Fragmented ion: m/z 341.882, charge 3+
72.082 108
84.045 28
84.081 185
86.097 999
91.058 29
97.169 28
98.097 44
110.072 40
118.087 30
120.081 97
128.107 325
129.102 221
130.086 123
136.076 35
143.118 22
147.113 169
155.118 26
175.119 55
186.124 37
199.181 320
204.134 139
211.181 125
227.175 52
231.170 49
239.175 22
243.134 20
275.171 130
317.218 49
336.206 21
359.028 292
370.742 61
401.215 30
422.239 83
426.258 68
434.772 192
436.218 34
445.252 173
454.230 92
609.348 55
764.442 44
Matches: {"[Acetyl]-LQRPAVGIK": "85%"}
Chemical formula: C46H82N14O12
Theoretical neutral mass: 1022.6237 Da
Intensity explained: 56%
Source protein: Coatomer subunit alpha (alphaCOP, O77285)
Position in protein: 1004-1012
Organism: Drosophila melanogaster
Observed mass: 1022.624 Da
Identified fragments: imm L/I = 86.10 | a1 = 128.11 | y1-H2O = 129.10 | y8^2 = 434.77 | imm K-NH3 = 84.08 | y1 = 147.11 | y1-NH3 = 130.09 | imm V = 72.08 | y8-NH3^2 = 426.26 | y7^2 = 370.74 | y3 = 317.22 | b7 = 764.44 | imm Q-NH3 = 84.05 | p-NH3^3 = 336.21

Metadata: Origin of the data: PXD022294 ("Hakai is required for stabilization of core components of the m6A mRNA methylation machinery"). Origin (species): Drosophila melanogaster. Sample conditions: strain: S2R+; material: cells; genotype: control knockdown (lacZ dsRNA). Peptides were produced with trypsin as the protease. Fragmentation by HCD; spectra measured on Q Exactive Plus.